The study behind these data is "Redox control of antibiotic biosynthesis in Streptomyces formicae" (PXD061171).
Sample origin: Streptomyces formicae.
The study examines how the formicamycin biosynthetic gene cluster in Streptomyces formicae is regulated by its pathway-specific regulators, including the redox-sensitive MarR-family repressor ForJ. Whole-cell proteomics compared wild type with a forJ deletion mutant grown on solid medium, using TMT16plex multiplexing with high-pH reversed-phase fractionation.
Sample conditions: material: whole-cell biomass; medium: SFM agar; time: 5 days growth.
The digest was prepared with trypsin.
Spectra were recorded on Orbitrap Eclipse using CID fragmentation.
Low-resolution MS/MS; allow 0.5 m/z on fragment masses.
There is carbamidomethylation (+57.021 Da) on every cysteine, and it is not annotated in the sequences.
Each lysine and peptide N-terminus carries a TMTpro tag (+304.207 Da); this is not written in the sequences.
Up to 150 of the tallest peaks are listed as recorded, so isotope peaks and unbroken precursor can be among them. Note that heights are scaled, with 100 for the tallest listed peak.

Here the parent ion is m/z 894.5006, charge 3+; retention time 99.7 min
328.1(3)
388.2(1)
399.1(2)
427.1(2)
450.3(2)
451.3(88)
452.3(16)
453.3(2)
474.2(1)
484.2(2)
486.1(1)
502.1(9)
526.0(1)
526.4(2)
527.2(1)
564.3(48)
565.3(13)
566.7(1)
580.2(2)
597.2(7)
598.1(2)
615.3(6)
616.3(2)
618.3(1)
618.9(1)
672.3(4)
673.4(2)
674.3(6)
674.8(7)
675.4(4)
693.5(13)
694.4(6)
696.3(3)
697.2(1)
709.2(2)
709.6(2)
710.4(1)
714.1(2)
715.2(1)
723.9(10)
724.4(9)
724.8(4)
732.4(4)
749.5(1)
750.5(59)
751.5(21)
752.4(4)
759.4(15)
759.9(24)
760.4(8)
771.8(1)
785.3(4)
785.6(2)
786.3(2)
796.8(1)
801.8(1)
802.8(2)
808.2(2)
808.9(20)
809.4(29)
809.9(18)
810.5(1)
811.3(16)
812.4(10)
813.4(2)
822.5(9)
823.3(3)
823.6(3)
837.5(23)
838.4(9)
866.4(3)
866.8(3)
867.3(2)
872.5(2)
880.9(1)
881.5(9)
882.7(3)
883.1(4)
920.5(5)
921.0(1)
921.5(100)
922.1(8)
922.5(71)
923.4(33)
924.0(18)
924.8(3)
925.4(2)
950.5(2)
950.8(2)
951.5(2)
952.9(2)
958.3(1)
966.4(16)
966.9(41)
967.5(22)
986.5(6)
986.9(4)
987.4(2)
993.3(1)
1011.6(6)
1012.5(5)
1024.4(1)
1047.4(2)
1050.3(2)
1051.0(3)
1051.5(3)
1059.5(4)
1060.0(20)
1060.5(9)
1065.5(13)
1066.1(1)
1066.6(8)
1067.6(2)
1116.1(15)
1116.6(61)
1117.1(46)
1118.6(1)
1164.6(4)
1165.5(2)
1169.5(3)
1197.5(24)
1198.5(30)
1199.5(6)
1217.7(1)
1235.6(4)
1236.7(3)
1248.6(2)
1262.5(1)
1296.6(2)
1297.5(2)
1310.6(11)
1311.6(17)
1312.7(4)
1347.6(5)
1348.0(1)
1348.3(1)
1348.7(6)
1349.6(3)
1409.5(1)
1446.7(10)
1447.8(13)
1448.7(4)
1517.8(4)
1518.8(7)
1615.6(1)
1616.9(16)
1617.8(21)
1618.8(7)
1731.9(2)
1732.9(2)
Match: FGAELVPDDVVAVDLSGEIK
Est. probability: 99%
PTMs: only the fixed ones
Elemental formula: C109[13C]14H199N23[15N]4O38
Matched intensity: 46%
Bond coverage: 12 of 19
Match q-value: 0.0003
Taxon: Streptomyces formicae
Observed mass: 2680.480 Da
Residues the ladder does not order: F1-L5, P7-V10
Assignments: y1 = 451.3, y2 = 564.3, y3 = 693.5, y4 = 750.5, y5 = 837.5, y7 = 1065.5, y9 = 1235.6, b5 = 822.5, b6 = 921.5, b10 = 1347.6, b11 = 1446.7, b11 2+ = 723.9, b12 = 1517.8, b12 2+ = 759.9, b13 = 1616.9, b13 2+ = 809.4, b14 = 1731.9, b14 2+ = 866.4, b16 2+ = 966.9, b18 2+ = 1060.0, b19 2+ = 1116.6, y4-H2O = 732.4, y2 M+1 = 565.3, y3 M+1 = 694.4, y4 M+1 = 751.5, b5 M+1 = 823.3, y5 M+1 = 838.4, y9 M+1 = 1236.7, b14 M+1 = 1732.9